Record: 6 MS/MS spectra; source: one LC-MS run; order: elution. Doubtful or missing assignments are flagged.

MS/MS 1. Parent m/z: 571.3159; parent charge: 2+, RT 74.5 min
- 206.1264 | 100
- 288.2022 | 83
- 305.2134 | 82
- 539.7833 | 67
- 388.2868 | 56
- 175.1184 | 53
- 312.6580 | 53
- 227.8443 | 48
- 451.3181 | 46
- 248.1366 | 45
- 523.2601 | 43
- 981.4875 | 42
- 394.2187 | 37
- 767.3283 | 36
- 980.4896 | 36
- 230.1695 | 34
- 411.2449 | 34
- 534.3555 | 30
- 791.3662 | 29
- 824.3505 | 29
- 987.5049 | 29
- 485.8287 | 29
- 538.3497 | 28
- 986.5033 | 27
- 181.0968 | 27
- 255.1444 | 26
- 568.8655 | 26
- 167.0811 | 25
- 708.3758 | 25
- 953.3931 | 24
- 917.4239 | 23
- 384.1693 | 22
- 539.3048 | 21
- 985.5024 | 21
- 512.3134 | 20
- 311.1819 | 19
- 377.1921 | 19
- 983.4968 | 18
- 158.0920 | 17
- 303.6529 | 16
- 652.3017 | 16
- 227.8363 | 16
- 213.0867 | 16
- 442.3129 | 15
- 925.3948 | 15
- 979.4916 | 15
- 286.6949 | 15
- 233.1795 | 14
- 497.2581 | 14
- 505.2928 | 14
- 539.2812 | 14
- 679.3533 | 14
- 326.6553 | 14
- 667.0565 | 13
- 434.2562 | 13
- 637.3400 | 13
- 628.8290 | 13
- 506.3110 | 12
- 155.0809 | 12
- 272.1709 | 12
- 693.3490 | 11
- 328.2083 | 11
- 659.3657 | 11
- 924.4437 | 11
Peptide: (+304.21)-EAPGPNPR
Assignment confidence: fairly high
PTMs: a TMTpro tag on the N-terminus | Matched intensity: 17% | Protein's organism: Homo sapiens
Fragment ions: 175.1184 -> y1, 272.1709 -> y2, 637.3400 -> y6, 708.3758 -> y7, 434.2562 -> b1, 505.2928 -> b2, 659.3657 -> b4, 158.0920 -> y1-NH3, 255.1444 -> y2-NH3, 523.2601 -> y5-NH3, 305.2134 -> tag ion

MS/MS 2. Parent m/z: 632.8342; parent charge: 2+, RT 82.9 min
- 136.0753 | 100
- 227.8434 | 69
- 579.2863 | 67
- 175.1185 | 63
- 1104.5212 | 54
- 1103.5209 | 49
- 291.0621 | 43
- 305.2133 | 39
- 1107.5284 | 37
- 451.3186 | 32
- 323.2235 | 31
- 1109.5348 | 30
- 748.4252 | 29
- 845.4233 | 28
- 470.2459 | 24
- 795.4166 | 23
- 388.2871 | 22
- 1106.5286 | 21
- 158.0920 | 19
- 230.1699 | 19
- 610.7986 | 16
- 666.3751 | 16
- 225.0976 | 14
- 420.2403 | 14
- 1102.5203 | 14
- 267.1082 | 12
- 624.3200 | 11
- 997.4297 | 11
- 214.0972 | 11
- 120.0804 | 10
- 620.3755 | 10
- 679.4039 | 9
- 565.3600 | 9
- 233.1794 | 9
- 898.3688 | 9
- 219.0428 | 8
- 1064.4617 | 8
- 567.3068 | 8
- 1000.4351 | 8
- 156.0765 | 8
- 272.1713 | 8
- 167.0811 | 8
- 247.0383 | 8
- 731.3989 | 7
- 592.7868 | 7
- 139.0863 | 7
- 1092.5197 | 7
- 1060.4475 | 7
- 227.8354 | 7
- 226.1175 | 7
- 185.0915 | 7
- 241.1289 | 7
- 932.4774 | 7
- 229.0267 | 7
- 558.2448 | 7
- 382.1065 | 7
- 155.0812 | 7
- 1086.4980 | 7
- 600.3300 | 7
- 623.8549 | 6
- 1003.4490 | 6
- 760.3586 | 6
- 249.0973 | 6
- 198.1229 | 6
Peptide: (+304.21)-DFVEHSAR
Assignment confidence: high
PTMs: a TMTpro tag on the N-terminus | Matched intensity: 22% | Protein's organism: Homo sapiens
Fragment ions: 175.1185 -> y1, 470.2459 -> y4, 845.4233 -> y7, 420.2403 -> b1, 567.3068 -> b2, 666.3751 -> b3, 795.4166 -> b4, 932.4774 -> b5, 158.0920 -> y1-NH3, 624.3200 -> p-NH3 2+, 120.0804 -> imm. F, 305.2133 -> tag ion

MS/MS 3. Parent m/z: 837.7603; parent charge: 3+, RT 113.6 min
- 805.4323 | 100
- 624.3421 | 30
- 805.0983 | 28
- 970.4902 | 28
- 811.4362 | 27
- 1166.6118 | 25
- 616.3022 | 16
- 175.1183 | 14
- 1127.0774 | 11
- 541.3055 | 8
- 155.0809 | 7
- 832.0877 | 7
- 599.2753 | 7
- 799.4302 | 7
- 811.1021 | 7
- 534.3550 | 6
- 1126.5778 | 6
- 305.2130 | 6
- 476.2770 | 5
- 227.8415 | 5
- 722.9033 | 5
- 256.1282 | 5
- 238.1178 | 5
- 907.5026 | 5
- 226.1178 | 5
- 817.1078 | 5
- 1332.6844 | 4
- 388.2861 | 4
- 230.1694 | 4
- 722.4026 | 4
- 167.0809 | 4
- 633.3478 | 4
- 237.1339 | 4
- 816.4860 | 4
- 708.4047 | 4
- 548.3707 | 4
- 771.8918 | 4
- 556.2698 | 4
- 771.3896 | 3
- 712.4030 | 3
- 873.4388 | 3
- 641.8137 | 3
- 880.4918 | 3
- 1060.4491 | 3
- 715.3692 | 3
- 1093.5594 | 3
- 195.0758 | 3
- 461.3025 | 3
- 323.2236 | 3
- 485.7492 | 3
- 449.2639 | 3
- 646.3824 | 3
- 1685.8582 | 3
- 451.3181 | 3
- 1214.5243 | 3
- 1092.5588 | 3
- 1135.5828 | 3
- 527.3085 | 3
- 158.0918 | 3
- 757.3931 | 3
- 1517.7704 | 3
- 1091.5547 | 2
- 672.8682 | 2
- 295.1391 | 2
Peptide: (+304.21)-GNPRPAPSPS(+79.97)PVPGTVPGASER
Assignment confidence: high
PTMs: a TMTpro tag on the N-terminus and phosphorylation on S10 | Matched intensity: 48% | Protein's organism: Homo sapiens
Fragment ions: 175.1183 -> y1, 616.3022 -> y6, 715.3692 -> y7, 873.4388 -> y9, 970.4902 -> y10, 485.7492 -> y10 2+, 1166.6118 -> y12, 476.2770 -> b2, 449.2639 -> b6 2+, 541.3055 -> b8 2+, 771.3896 -> b12 2+, 158.0918 -> y1-NH3, 599.2753 -> y6-NH3, 1332.6844 -> y14-H3PO4, 712.4030 -> b4-NH3, 880.4918 -> b6-NH3, 624.3421 -> b10-H3PO4 2+, 672.8682 -> b11-H3PO4 2+, 722.4026 -> b12-H3PO4 2+, 805.0983 -> p-H3PO4 3+, 832.0877 -> p-NH3 3+, 155.0809 -> internal PG, 226.1178 -> internal PGA, 238.1178 -> internal APS-H2O, 256.1282 -> internal APS, 305.2130 -> tag ion, 722.9033 -> b12-H3PO4 2+ isotope, 771.8918 -> b12 2+ isotope

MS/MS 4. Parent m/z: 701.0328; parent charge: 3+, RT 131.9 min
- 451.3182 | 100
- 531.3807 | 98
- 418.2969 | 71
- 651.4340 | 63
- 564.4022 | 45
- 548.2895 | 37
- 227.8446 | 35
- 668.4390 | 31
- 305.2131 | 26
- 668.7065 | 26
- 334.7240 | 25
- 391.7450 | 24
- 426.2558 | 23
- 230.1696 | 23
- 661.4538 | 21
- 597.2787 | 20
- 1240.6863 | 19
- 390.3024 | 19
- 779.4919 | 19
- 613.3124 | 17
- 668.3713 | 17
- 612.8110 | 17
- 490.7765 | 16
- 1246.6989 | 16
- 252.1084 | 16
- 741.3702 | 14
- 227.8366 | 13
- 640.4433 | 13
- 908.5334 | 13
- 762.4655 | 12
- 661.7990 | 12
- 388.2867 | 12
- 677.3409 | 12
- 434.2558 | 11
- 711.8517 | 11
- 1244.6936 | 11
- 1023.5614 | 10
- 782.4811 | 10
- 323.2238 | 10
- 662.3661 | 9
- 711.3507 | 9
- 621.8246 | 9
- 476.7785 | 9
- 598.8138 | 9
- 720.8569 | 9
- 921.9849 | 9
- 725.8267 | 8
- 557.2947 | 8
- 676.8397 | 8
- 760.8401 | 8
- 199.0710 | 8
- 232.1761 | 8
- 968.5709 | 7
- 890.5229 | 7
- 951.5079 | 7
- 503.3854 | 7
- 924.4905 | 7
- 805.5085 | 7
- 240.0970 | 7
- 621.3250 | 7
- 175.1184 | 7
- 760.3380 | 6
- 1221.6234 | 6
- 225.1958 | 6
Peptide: (+304.21)-LLHNS(+79.97)EDEQSLK(+304.21)
Assignment confidence: high
PTMs: a TMTpro tag on the N-terminus, phosphorylation on S5 and a TMTpro tag on K12 | Matched intensity: 72% | Protein's organism: Homo sapiens
Fragment ions: 451.3182 -> y1, 564.4022 -> y2, 651.4340 -> y3, 779.4919 -> y4, 908.5334 -> y5, 1023.5614 -> y6, 418.2969 -> b1, 531.3807 -> b2, 668.4390 -> b3, 334.7240 -> b3 2+, 782.4811 -> b4, 391.7450 -> b4 2+, 597.2787 -> b7 2+, 661.7990 -> b8 2+, 725.8267 -> b9 2+, 762.4655 -> y4-NH3, 890.5229 -> y5-H2O, 1221.6234 -> y8-H3PO4, 426.2558 -> b5-H3PO4 2+, 490.7765 -> b6-H3PO4 2+, 548.2895 -> b7-H3PO4 2+, 612.8110 -> b8-H3PO4 2+, 676.8397 -> b9-H3PO4 2+, 760.3380 -> b10-H2O 2+, 390.3024 -> a1, 503.3854 -> a2, 640.4433 -> a3, 668.3713 -> p-H3PO4 3+, 252.1084 -> internal HN, 305.2131 -> tag ion, 613.3124 -> b8-H3PO4 2+ isotope, 668.7065 -> p-H3PO4 3+ isotope, 677.3409 -> b9-H3PO4 2+ isotope, 760.8401 -> b10-H2O 2+ isotope

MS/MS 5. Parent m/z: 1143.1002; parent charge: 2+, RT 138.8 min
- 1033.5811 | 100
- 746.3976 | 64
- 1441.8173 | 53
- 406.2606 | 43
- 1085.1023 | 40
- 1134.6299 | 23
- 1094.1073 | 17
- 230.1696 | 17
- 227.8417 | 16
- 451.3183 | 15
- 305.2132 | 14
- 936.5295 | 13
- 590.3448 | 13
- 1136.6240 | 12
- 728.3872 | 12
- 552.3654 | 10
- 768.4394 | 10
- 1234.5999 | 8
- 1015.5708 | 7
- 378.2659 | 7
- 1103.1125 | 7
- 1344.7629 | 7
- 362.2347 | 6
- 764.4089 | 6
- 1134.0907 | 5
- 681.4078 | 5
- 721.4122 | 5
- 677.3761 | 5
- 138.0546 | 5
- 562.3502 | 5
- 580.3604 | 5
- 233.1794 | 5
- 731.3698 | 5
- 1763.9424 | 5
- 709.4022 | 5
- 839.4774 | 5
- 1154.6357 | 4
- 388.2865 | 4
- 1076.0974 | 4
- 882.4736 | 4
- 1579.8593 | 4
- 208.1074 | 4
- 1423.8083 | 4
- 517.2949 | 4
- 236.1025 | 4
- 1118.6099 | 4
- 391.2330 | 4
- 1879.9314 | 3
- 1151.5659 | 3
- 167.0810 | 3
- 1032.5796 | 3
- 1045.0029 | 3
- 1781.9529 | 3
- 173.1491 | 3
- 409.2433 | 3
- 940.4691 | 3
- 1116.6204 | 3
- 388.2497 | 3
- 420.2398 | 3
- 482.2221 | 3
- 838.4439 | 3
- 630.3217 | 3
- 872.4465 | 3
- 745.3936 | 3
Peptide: (+304.21)-TPSSS(+79.97)PPITPPASETK(+304.21)
Assignment confidence: high
PTMs: a TMTpro tag on the N-terminus, phosphorylation on S5 and a TMTpro tag on K16 | Matched intensity: 69% | Protein's organism: Homo sapiens
Fragment ions: 451.3183 -> y1, 552.3654 -> y2, 681.4078 -> y3, 768.4394 -> y4, 839.4774 -> y5, 936.5295 -> y6, 1033.5811 -> y7, 1134.6299 -> y8, 1344.7629 -> y10, 1441.8173 -> y11, 721.4122 -> y11 2+, 1879.9314 -> y15, 940.4691 -> y15 2+, 406.2606 -> b1, 590.3448 -> b3, 677.3761 -> b4, 1151.5659 -> b8, 1015.5708 -> y7-H2O, 1116.6204 -> y8-H2O, 1423.8083 -> y11-H2O, 1781.9529 -> y15-H3PO4, 746.3976 -> b5-H3PO4, 1154.6357 -> b9-H3PO4, 1234.5999 -> b9-H2O, 378.2659 -> a1, 562.3502 -> a3, 1094.1073 -> p-H3PO4 2+, 1134.0907 -> p-H2O 2+, 409.2433 -> internal PPIT, 482.2221 -> internal PPASE, 305.2132 -> tag ion

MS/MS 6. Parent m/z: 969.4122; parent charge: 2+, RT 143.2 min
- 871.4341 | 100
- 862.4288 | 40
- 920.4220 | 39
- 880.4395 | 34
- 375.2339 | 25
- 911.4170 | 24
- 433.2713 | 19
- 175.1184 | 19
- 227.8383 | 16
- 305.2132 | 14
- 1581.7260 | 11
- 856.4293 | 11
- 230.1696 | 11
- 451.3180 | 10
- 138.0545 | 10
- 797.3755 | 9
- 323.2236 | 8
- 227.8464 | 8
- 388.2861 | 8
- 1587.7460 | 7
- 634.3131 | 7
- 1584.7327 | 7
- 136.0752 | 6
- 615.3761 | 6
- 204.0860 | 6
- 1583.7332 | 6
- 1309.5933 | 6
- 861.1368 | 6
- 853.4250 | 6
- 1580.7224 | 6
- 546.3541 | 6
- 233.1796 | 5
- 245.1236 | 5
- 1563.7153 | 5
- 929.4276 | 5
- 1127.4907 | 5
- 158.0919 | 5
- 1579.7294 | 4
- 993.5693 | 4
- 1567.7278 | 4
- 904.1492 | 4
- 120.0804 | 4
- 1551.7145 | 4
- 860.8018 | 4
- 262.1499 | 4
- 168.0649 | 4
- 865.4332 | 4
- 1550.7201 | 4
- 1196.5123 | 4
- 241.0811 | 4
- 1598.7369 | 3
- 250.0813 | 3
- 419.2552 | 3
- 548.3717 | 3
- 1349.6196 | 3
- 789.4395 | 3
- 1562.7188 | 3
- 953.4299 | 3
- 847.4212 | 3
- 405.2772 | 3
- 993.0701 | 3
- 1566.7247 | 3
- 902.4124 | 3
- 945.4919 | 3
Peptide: (+304.21)-QLS(+79.97)SSS(+79.97)SYSGDISR
Assignment confidence: low
Other possibilities: (+304.21)-QLS(+79.97)SSSS(+79.97)YSGDISR - low
Protein's organism: Homo sapiens
Fragment ions (top candidate): 175.1184 -> y1, 262.1499 -> y2, 375.2339 -> y3, 634.3131 -> y6, 797.3755 -> y7, 433.2713 -> b1, 546.3541 -> b2, 158.0919 -> y1-NH3, 245.1236 -> y2-NH3, 953.4299 -> y9-H3PO4, 1127.4907 -> y11-H3PO4, 615.3761 -> b3-H3PO4, 789.4395 -> b5-H3PO4, 405.2772 -> a1, 920.4220 -> p-H3PO4 2+, 136.0752 -> imm. Y, 305.2132 -> tag ion

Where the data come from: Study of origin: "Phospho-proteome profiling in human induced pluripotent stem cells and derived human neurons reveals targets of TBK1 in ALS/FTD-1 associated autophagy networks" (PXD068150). The sample is from Homo sapiens. Experimental condition: method: TMTpro 18-plex, Orbitrap HCD MS2. Protein digestion was performed with trypsin. Which fragmentation method? HCD.